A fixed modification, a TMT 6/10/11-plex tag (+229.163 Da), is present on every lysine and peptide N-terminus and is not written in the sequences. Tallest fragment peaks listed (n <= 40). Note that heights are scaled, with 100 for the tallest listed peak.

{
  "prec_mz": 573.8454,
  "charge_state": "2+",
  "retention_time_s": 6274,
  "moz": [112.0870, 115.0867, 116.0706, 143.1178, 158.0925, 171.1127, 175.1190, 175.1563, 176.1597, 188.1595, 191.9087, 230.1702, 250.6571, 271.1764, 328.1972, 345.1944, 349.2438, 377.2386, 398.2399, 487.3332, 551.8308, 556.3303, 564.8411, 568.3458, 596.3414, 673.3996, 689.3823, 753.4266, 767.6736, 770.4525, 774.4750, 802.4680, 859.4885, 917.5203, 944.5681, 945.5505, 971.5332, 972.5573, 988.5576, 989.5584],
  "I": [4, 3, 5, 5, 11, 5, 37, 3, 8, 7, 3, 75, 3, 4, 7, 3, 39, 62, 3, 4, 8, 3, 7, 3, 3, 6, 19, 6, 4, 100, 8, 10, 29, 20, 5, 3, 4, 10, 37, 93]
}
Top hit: FPTGGLGLR [99%]
Modified residues: only the fixed ones; Theoretical neutral mass: 1145.6760 Da; Explained intensity: 65%; Backbone bonds with an ion: 6 of 8; Observed mass: 1145.676 Da; Residues the ladder does not order: T3-G5
Interpreted peaks:
112.0870  imm. R-NH3
143.1178  int(GL-CO)
158.0925  y1-NH3
171.1127  int(GL)
175.1190  y1
230.1702  whole tag
271.1764  y2-NH3
328.1972  y3-NH3
349.2438  a1
377.2386  b1
564.8411  precursor-H2O(2+)
673.3996  y7
689.3823  b5
753.4266  y8-NH3
770.4525  y8
774.4750  a6
802.4680  b6
859.4885  b7

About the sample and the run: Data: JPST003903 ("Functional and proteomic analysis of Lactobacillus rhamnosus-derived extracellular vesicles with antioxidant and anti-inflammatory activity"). Species: Lacticaseibacillus rhamnosus. Sample details: strain: BS-Pro-8 (KCTC 15876BP); material: bacterial vesicles (extracellular vesicles and cell-derived vesicles, pooled); method: TMT 6-plex, nano-LC C18, Orbitrap Exploris 480; tmt channels: extracellular vesicles and cell-derived vesicles. The peptides come from proteins digested with trypsin. Fragmentation mode: HCD.